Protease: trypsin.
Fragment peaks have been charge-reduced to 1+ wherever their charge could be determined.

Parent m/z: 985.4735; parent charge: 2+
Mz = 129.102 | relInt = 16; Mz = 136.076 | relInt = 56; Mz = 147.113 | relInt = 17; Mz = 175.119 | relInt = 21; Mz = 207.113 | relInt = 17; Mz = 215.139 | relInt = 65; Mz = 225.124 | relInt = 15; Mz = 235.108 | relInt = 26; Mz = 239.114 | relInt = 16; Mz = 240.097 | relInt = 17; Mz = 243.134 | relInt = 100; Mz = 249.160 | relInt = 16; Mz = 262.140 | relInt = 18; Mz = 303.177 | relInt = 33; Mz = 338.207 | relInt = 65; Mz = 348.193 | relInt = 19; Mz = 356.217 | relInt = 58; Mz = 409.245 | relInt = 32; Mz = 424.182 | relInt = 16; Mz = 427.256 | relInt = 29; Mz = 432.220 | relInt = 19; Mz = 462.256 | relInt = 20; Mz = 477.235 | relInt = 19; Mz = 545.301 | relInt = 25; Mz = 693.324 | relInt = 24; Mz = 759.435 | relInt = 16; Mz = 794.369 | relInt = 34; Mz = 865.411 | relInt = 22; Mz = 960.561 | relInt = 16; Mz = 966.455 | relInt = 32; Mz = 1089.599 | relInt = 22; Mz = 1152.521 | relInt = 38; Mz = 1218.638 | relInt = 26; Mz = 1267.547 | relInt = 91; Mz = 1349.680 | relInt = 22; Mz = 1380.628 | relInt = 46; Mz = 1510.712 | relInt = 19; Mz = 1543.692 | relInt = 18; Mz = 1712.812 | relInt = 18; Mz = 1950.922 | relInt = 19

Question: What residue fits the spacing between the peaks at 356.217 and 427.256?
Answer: The spacing comes out at 71.039. That corresponds to alanine (A), residue mass 71.037.

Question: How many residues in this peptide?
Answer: The peptide has 18 residues.

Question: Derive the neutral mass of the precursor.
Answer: Multiplying (m/z − 1.00728) by 2 gives a neutral mass of 1968.932 Da.

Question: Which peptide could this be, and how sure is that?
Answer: ELLAYLN(+0.98)GETATC(+57.02)ASIDK (99%)

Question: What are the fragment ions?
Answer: y1-H2O = 129.10 | imm Y = 136.08 | y1 = 147.11 | int AY-CO = 207.11 | a2 = 215.14 | b2-H2O = 225.12 | int AY = 235.11 | b2 = 243.13 | y2 = 262.14 | b3-H2O = 338.21 | int LAY = 348.19 | b3 = 356.22 | b4-H2O = 409.25 | b4 = 427.26 | y4 = 462.26 | y6 = 693.32 | y7 = 794.37 | y8 = 865.41 | y9 = 966.46 | y11 = 1152.52 | y12 = 1267.55 | y13 = 1380.63 | y14 = 1543.69

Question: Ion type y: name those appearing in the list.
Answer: y1, y2, y4, y6, y7, y8, y9, y11, y12, y13 and y14.